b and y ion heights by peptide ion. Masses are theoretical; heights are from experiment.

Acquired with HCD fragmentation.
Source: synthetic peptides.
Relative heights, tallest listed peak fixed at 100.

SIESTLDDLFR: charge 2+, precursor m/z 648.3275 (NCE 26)
(175.119 10%) <y1>
(201.123 100%) <b2>
(322.187 14%) <y2>
(330.166 36%) <b3>
(389.708 2%) <y6++>
(417.198 9%) <b4>
(435.271 10%) <y3>
(440.232 4%) <y7++>
(483.748 1%) <y8++>
(518.246 3%) <b5>
(548.269 14%) <y9++>
(550.298 18%) <y4>
(604.812 2%) <y10++>
(631.330 2%) <b6>
(665.325 54%) <y5>
(746.357 1%) <b7>
(778.409 41%) <y6>
(879.457 32%) <y7>
(966.489 73%) <y8>
(974.468 1%) <b9>
(1095.532 97%) <y9>
(1208.616 1%) <y10>

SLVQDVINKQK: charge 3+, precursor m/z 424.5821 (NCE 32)
(147.113 26%) <y1>
(201.123 100%) <b2>
(275.171 25%) <y2>
(300.192 7%) <b3>
(315.700 10%) <y5++>
(365.235 10%) <y6++>
(403.266 31%) <y3>
(422.748 14%) <y7++>
(428.250 3%) <b4>
(486.777 47%) <y8++>
(517.309 77%) <y4>
(536.311 68%) <y9++>
(543.277 5%) <b5>
(592.854 3%) <y10++>
(630.393 68%) <y5>
(642.346 1%) <b6>
(729.462 36%) <y6>
(844.489 97%) <y7>
(972.547 11%) <y8>

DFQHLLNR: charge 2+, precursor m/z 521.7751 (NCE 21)
(175.119 14%) <y1>
(263.103 24%) <b2>
(289.162 23%) <y2>
(326.698 28%) <y5++>
(390.727 60%) <y6++>
(391.161 24%) <b3>
(402.246 56%) <y3>
(464.262 89%) <y7++>
(515.330 67%) <y4>
(528.220 39%) <b4>
(641.304 33%) <b5>
(652.389 100%) <y5>
(754.388 16%) <b6>
(780.448 22%) <y6>
(868.431 7%) <b7>

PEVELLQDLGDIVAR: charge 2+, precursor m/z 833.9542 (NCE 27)
(175.119 8%) <y1>
(227.103 53%) <b2>
(246.156 16%) <y2>
(326.171 45%) <b3>
(345.224 15%) <y3>
(455.214 52%) <b4>
(458.309 18%) <y4>
(493.767 1%) <y9++>
(568.298 59%) <b5>
(573.336 9%) <y5>
(606.851 1%) <y11++>
(630.357 41%) <y6>
(671.372 1%) <y12++>
(681.382 41%) <b6>
(720.906 4%) <y13++>
(743.441 32%) <y7>
(785.428 1%) <y14++>
(809.440 18%) <b7>
(858.468 58%) <y8>
(924.467 18%) <b8>
(986.527 100%) <y9>
(1037.551 10%) <b9>
(1094.573 3%) <b10>
(1099.611 83%) <y10>
(1209.600 8%) <b11>
(1212.695 41%) <y11>
(1322.684 5%) <b12>
(1341.737 33%) <y12>
(1421.752 5%) <b13>
(1440.806 25%) <y13>
(1492.789 2%) <b14>
(1569.848 3%) <y14>

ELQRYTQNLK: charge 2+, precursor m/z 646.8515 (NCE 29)
(147.113 56%) <y1>
(243.134 6%) <b2>
(260.197 28%) <y2>
(374.240 23%) <y3>
(460.235 12%) <b7++>
(502.298 6%) <y4>
(517.257 45%) <b8++>
(525.788 5%) <y8++>
(527.294 11%) <b4>
(573.799 11%) <b9++>
(582.330 30%) <y9++>
(603.346 13%) <y5>
(766.409 6%) <y6>
(791.405 26%) <b6>
(919.463 50%) <b7>
(1033.506 100%) <b8>
(1050.569 5%) <y8>
(1146.590 58%) <b9>

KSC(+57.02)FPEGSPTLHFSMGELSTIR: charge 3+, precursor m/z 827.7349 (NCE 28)
(175.119 17%) <y1>
(216.134 7%) <b2>
(376.165 7%) <b3>
(495.721 7%) <b9++>
(523.233 14%) <b4>
(589.367 9%) <y5>
(639.319 33%) <y11++>
(671.316 57%) <b12++>
(718.409 10%) <y6>
(744.851 30%) <b13++>
(775.431 38%) <y7>
(788.367 21%) <b14++>
(794.911 23%) <y14++>
(866.938 12%) <y16++>
(906.471 16%) <y8>
(931.459 10%) <y17++>
(979.986 100%) <y18++>
(993.503 67%) <y9>
(1053.520 19%) <y19++>
(1091.483 17%) <b10>
(1133.535 10%) <y20++>
(1140.572 71%) <y10>
(1177.051 18%) <y21++>
(1204.567 40%) <b11>
(1277.631 24%) <y11>
(1588.815 11%) <y14>